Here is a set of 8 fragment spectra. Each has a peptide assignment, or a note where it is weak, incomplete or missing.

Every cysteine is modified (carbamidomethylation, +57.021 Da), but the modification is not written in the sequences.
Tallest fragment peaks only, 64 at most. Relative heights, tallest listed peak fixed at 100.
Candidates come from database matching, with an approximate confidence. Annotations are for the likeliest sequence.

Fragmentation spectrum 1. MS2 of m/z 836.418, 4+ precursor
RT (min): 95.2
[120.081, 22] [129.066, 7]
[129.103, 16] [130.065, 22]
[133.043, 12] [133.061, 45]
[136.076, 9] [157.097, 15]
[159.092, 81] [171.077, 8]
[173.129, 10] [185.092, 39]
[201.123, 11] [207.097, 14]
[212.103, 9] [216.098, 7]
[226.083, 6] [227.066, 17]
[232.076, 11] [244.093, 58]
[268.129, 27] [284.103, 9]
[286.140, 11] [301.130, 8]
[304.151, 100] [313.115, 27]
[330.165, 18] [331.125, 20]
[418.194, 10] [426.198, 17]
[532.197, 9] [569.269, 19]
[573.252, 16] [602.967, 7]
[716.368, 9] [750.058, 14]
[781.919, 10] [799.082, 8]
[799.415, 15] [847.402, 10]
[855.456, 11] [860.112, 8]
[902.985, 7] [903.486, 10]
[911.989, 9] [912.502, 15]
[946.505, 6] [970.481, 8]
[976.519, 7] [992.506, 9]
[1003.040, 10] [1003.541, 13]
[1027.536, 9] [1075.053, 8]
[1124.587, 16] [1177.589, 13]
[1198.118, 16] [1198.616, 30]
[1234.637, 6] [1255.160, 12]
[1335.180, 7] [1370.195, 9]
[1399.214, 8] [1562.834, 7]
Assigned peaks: 207.097 -> y2, 304.151 -> y3, 418.194 -> y4, 244.093 -> b2, 331.125 -> b3, 573.252 -> b5, 1075.053 -> b20(2+), 1124.587 -> b21(2+), 750.058 -> b21(3+), 1198.118 -> b22(2+), 799.082 -> b22(3+), 1370.195 -> b25(2+), 286.140 -> y3-H2O, 226.083 -> b2-H2O, 227.066 -> b2-NH3, 313.115 -> b3-H2O, 426.198 -> b4-H2O, 216.098 -> a2, 157.097 -> internal PS-CO, 173.129 -> internal SI-CO, 185.092 -> internal PS, 201.123 -> internal SI, 212.103 -> internal NP, 232.076 -> internal CA, 301.130 -> internal WN, 330.165 -> internal SIE, 532.197 -> internal CAWN, 120.081 -> F immonium, 133.043 -> C(cam) immonium, 159.092 -> W immonium, 799.415 -> b22(3+) isotope, 1198.616 -> b22(2+) isotope
What it could be:
1. DQSIEIPASKATVLRGHESEVFICAWNPST, 90%
Source protein: F-box-like/WD repeat-containing protein TBL1XR1 (LOC113492719, A0A7E5VCX7)
Measured neutral mass: 3341.643 Da

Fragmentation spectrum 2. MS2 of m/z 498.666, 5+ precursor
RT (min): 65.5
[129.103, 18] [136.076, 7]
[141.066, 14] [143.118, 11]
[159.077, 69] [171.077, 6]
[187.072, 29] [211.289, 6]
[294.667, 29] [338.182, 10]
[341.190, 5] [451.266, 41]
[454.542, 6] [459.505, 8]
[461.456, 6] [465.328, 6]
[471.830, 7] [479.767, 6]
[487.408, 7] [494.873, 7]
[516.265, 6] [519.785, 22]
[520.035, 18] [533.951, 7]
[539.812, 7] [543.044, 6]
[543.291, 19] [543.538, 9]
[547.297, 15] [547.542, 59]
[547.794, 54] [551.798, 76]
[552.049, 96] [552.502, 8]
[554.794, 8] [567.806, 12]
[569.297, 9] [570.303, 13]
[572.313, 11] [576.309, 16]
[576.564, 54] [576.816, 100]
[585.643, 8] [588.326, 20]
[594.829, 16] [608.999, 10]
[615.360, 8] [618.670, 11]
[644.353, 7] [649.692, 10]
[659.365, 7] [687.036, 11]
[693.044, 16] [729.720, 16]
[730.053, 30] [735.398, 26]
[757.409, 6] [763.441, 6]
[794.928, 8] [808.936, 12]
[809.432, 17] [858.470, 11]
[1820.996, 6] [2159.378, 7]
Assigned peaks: 338.182 -> y2, 451.266 -> y3, 588.326 -> y4, 294.667 -> y4(2+), 659.365 -> y5, 554.794 -> y9(2+), 649.692 -> y16(3+), 735.398 -> y18(3+), 461.456 -> y19(5+), 187.072 -> b2, 159.077 -> a2, 136.076 -> Y immonium
What it could be:
1. DAVQELVRANREKASYAHLYR, 90%
Source protein: Rho GTPase-activating protein 190 isoform X1 (LOC113498072, A0A7E5VZJ4)
Measured neutral mass: 2488.294 Da

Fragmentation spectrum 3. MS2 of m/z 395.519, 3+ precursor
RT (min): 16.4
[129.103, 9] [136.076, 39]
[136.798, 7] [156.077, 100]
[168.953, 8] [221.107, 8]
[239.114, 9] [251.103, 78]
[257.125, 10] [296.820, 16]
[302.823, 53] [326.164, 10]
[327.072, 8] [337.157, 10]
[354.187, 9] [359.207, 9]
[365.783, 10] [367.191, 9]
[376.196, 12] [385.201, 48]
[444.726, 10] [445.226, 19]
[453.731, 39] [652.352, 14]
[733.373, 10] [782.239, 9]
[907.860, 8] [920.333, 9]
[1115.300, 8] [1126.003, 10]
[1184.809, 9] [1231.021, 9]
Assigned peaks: 156.077 -> y1, 257.125 -> y2, 221.107 -> y4(2+), 385.201 -> y7(2+), 453.731 -> y8(2+), 302.823 -> y8(3+), 337.157 -> b5(2+), 239.114 -> y2-H2O, 326.164 -> y6-NH3(2+), 376.196 -> y7-H2O(2+), 444.726 -> y8-H2O(2+), 251.103 -> a2, 136.076 -> Y immonium
What it could be:
1. DYHTRAPSTH, 99%
Source protein: Double-stranded RNA-binding protein Staufen homolog 2 (LOC113496517, A0A7E5VTG6)
Measured neutral mass: 1183.535 Da

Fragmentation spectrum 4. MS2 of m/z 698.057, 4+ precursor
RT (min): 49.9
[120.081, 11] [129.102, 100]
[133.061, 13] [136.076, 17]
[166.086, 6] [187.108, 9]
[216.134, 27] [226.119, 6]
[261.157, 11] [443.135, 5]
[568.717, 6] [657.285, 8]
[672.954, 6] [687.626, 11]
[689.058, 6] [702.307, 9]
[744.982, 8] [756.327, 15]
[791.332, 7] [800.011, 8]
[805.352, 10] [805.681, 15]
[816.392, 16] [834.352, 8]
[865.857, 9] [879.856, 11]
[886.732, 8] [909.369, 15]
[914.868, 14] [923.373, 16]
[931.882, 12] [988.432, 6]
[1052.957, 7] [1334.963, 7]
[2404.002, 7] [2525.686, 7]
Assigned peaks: 133.061 -> y1, 261.157 -> y2, 816.392 -> y7, 756.327 -> b13(2+), 879.856 -> b15(2+), 923.373 -> b16(2+), 687.626 -> b18(3+), 166.086 -> y3-NH3(2+), 805.352 -> y15-NH3(2+), 914.868 -> b16-NH3(2+), 187.108 -> a2, 120.081 -> F immonium, 136.076 -> Y immonium
What it could be:
1. DVCEMRERSFSGGCSSKSAYFSKN, 90%
Source protein: Uncharacterized protein LOC113503705 isoform X1 (LOC113503705, A0A7E5WLE1)
Measured neutral mass: 2788.199 Da

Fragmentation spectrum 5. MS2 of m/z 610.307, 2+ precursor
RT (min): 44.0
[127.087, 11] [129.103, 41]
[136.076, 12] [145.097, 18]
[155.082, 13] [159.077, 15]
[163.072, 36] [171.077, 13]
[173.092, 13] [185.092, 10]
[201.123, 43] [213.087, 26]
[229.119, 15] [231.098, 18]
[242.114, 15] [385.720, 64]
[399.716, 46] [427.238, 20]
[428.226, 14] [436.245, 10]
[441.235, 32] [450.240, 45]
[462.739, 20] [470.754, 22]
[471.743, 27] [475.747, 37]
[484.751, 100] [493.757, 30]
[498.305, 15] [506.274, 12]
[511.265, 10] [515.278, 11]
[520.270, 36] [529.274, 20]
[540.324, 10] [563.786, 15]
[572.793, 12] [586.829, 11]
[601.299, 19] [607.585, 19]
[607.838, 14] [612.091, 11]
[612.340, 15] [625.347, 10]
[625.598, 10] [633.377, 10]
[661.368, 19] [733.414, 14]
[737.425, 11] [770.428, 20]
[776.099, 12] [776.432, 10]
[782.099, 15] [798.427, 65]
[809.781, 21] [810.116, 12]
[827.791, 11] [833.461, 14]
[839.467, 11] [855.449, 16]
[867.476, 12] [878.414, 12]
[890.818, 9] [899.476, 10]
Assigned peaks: 163.072 -> y2, 878.414 -> y8, 229.119 -> b2, 498.305 -> b4, 661.368 -> b5, 798.427 -> b6, 399.716 -> b6(2+), 899.476 -> b7, 450.240 -> b7(2+), 493.757 -> b8(2+), 529.274 -> b9(2+), 572.793 -> b10(2+), 441.235 -> b7-H2O(2+), 484.751 -> b8-H2O(2+), 520.270 -> b9-H2O(2+), 563.786 -> b10-H2O(2+), 201.123 -> a2, 633.377 -> a5, 770.428 -> a6, 601.299 -> prec-H2O(2+), 159.077 -> internal SA, 136.076 -> Y immonium
What it could be:
1. DLLRYHTSASG, 99%
Source protein: Heat shock protein 83 (LOC113496266, A0A7E5VSK5)
Measured neutral mass: 1218.599 Da

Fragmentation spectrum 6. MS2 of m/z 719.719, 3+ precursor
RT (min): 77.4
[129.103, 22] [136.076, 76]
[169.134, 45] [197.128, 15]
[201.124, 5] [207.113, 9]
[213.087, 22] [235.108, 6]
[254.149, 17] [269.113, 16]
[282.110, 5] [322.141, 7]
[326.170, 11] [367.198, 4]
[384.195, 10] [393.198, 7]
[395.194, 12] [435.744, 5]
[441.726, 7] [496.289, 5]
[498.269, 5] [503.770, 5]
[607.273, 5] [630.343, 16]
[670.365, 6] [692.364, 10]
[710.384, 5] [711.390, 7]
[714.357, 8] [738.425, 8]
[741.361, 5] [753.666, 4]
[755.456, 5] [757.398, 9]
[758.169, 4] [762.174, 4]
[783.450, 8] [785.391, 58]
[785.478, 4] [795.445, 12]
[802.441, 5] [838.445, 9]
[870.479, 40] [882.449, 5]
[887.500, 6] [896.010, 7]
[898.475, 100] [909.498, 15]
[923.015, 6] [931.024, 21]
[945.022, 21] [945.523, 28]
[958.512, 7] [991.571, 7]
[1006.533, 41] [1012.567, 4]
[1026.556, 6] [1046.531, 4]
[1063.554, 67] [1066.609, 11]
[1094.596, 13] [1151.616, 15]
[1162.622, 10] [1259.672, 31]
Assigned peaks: 269.113 -> y2, 710.384 -> y6, 838.445 -> y7, 1006.533 -> y9, 503.770 -> y9(2+), 1063.554 -> y10, 1162.622 -> y11, 1259.672 -> y12, 630.343 -> y12(2+), 714.357 -> b8, 785.391 -> b9, 393.198 -> b9(2+), 898.475 -> b10, 498.269 -> b11(2+), 1094.596 -> b12, 1151.616 -> b13, 802.441 -> b17(2+), 909.498 -> b19(2+), 945.022 -> b20(2+), 1026.556 -> b21(2+), 322.141 -> y3-H2O, 1046.531 -> y10-NH3, 1012.567 -> y21-H2O(2+), 384.195 -> b9-H2O(2+), 757.398 -> a9, 870.479 -> a10, 1066.609 -> a12, 169.134 -> internal PV-CO, 197.128 -> internal PV, 201.124 -> internal VT, 207.113 -> internal AY-CO, 235.108 -> internal AY, 254.149 -> internal PVG, 136.076 -> Y immonium, 945.523 -> b20(2+) isotope
What it could be:
1. DGGAGRVTAIPVGPAQRLTAYS, 99%
Source protein: Protein lap4 isoform X1 (LOC113496801, A0A7E5VUW9)
Measured neutral mass: 2156.135 Da

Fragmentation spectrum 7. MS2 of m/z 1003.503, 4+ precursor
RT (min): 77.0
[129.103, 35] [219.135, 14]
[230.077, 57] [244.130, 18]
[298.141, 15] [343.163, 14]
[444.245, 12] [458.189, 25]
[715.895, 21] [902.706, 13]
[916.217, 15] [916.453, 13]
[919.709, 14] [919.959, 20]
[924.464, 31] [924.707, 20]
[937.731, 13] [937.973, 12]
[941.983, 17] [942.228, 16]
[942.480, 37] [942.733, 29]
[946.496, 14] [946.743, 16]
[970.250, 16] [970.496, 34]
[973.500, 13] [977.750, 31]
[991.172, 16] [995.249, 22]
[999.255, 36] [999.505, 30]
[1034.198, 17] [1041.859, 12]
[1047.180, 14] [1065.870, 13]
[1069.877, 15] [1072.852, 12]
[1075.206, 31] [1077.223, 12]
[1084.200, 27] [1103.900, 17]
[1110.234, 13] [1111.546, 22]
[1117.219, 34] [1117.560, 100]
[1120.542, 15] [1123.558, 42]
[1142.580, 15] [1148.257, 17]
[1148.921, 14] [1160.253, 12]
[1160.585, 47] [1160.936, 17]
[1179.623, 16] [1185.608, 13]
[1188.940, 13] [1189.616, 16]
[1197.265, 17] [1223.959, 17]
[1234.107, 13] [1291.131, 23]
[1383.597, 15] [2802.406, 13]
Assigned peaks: 219.135 -> y2, 715.895 -> y13(2+), 230.077 -> b2, 343.163 -> b3, 458.189 -> b4, 1291.131 -> b22(2+), 1084.200 -> b28(3+), 1117.219 -> b29(3+), 999.255 -> prec-NH3(4+), 999.505 -> prec-NH3(4+) isotope, 1117.560 -> b29(3+) isotope
What it could be:
1. DNIDLNVEKPNKRVNELMNNDDERSPSIVKESVIS, 60%
2. other, 40%
Measured neutral mass: 4009.983 Da

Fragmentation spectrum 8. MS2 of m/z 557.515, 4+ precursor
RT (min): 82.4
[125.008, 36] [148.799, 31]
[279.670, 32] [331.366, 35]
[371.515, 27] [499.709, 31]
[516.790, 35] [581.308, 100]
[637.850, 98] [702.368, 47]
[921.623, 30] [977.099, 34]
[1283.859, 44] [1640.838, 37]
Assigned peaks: 516.790 -> y9(2+), 581.308 -> y10(2+), 637.850 -> y11(2+), 702.368 -> y12(2+)
What it could be:
1. DEHANEQELEAGMRSLRLE, 60%
2. other, 40%
Measured neutral mass: 2226.031 Da

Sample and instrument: The sample material stems from Trichoplusia ni. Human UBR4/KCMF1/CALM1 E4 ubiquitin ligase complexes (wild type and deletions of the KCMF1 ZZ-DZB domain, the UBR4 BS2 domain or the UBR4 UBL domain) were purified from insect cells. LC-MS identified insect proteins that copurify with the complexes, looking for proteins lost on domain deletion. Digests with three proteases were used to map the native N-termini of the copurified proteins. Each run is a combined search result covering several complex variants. The sample: strain: High Five cells; material: purified recombinant human UBR4/KCMF1/CALM1 complex with copurified insect proteins; extract: HisTrap affinity and size-exclusion purification. The digest was prepared with Asp-N. How were the spectra acquired? On Orbitrap Exploris 480, using HCD.